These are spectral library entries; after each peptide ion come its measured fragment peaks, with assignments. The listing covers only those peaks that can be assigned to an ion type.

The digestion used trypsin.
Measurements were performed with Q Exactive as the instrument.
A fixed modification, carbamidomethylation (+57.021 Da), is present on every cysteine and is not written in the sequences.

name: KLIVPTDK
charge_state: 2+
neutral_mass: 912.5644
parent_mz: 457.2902
msms:
  101.108: 58  # a1
  129.102: 999  # y1-H2O
  130.086: 168  # y1-NH3
  147.113: 177  # y1
  169.133: 25  # int. VP-CO
  171.113: 47  # int. PT-CO
  181.097: 32  # int. PT-H2O
  185.165: 33  # int. IV-CO
  197.129: 27  # int. VP
  199.108: 63  # int. PT
  199.181: 100  # int. LI-CO
  213.160: 22  # int. IV
  214.191: 27  # a2
  224.176: 76  # b2-H2O
  225.160: 66  # b2-NH3
  227.176: 98  # int. LI
  242.186: 38  # b2
  244.129: 35  # y2-H2O
  262.140: 234  # y2
  296.125: 59  # int. PTD-H2O
  314.135: 163  # int. PTD
  327.276: 17  # a3
  337.260: 26  # b3-H2O
  338.244: 35  # b3-NH3
  345.177: 39  # y3-H2O
  355.271: 26  # b3
  363.187: 107  # y3
  413.204: 25  # int. VPTD
  426.345: 22  # a4
  442.230: 134  # y4-H2O
  454.339: 47  # b4
  460.240: 648  # y4
  541.297: 20  # y5-H2O
  559.309: 100  # y5
  672.393: 54  # y6
  785.477: 44  # y7
Estimated confidence: very high

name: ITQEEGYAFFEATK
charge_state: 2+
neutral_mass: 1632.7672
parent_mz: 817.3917
msms:
  101.072: 999  # imm(Q)
  102.056: 238  # imm(E)
  120.081: 571  # imm(F)
  129.103: 342  # y1-H2O
  130.087: 183  # y1-NH3
  136.076: 541  # imm(Y)
  147.113: 369  # y1
  187.072: 207  # int. EG
  187.144: 437  # a2
  193.098: 130  # int. GY-CO
  197.129: 340  # b2-H2O
  212.103: 242  # int. TQ-H2O
  215.139: 199  # b2
  219.113: 122  # int. AF
  221.093: 75  # int. GY
  230.114: 708  # int. TQ
  230.150: 128  # y2-H2O
  240.098: 307  # int. QE-H2O
  241.082: 561  # int. EE-H2O
  248.161: 446  # y2
  258.109: 325  # int. QE
  259.093: 107  # int. EE
  267.150: 119  # int. FF-CO
  277.119: 285  # int. FE
  292.129: 179  # int. GYA
  295.144: 138  # int. FF
  316.114: 78  # int. EEG
  319.198: 547  # y3
  325.187: 288  # b3-H2O
  343.198: 76  # b3
  348.155: 174  # int. FEA
  350.135: 105  # int. EGY
  359.156: 158  # int. TQE
  369.141: 132  # int. QEE-H2O
  387.151: 88  # int. QEE
  424.187: 107  # int. FFE
  430.231: 134  # y4-H2O
  448.241: 381  # y4
  495.225: 151  # int. AFFE
  595.309: 455  # y5
  701.320: 89  # y12-H2O^2+
  742.378: 382  # y6
  813.415: 350  # y7
  976.478: 113  # y8
  1033.500: 304  # y9
  1162.541: 190  # y10
  1291.584: 133  # y11
Estimated confidence: very high

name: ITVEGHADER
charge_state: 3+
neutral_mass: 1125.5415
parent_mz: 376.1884
msms:
  102.055: 95  # imm(E)
  110.072: 534  # imm(H)
  112.087: 46  # imm(R-NH3)
  158.093: 53  # y1-NH3
  167.093: 105  # int. GH-CO
  173.129: 999  # int. TV-CO
  175.119: 365  # y1
  181.108: 22  # int. HA-CO
  183.113: 66  # int. TV-H2O
  187.072: 25  # int. EG
  187.144: 167  # a2
  195.088: 182  # int. GH
  197.129: 21  # b2-H2O
  201.123: 246  # int. TV
  209.104: 50  # int. HA
  215.139: 47  # b2
  229.118: 43  # int. VE
  266.125: 54  # int. GHA
  286.151: 41  # y2-H2O
  287.135: 61  # y2-NH3
  304.162: 980  # y2
  306.120: 126  # int. EGH-H2O
  314.146: 141  # y5^2+
  324.130: 139  # int. EGH
  342.657: 100  # y6^2+
  381.152: 51  # int. GHAD
  395.167: 29  # int. EGHA
  398.173: 99  # y7-H2O^2+
  402.162: 21  # y3-NH3
  407.178: 46  # y7^2+
  419.188: 90  # y3
  456.712: 18  # y8^2+
  490.226: 221  # y4
  627.285: 81  # y5
  684.306: 249  # y6
  795.338: 50  # y7-H2O
  813.348: 226  # y7
Estimated confidence: very high